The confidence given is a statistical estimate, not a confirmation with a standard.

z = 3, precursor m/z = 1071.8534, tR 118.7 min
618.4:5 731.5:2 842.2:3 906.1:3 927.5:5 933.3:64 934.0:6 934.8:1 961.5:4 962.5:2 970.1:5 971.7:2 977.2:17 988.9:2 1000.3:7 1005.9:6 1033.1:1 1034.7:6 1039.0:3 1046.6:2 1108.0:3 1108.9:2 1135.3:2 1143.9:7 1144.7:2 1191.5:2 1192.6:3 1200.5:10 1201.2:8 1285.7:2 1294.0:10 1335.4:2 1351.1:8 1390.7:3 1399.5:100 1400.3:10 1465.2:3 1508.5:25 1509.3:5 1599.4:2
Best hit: VVSMPNWNAFEQQSEEYKESVIPSSVTK
Certainty: almost certain, 99%
PTMs: none | Formula: C142H217N35O48S | Precursor mass error: +1.5 ppm | Matched intensity: 77% | Backbone bonds with an ion: 16 of 27 | Protein: Transketolase (tkt, P66962) | Taxon: Staphylococcus aureus | Observed mass: 3212.538 Da | Stretches of unproven order: P5-N6, S14-K18, E19-S20, P23-K28
Identified fragments: 1399.5 = y24 2+ | 933.3 = y24 3+ | 1508.5 = y26 2+ | 977.2 = y25 3+ | 1200.5 = y21 2+ | 1294.0 = y22 2+ | 1143.9 = y20 2+ | 1005.9 = y26 3+ | 1034.7 = y18 2+ | 970.1 = y17 2+ | 618.4 = y6 | 842.2 = y15 2+ | 1108.0 = y19 2+ | 906.1 = y16 2+ | 1039.0 = y27 3+ | 1192.6 = b20 2+ | 731.5 = y7 | 1046.6 = y10

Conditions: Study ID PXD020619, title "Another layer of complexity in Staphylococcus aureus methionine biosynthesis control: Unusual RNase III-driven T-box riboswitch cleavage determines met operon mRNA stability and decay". This sample is of Staphylococcus aureus subsp. aureus str. Newman origin. Protease: trypsin. Method used for fragmentation: CID. Low-resolution MS/MS; allow 0.5 m/z on fragment masses.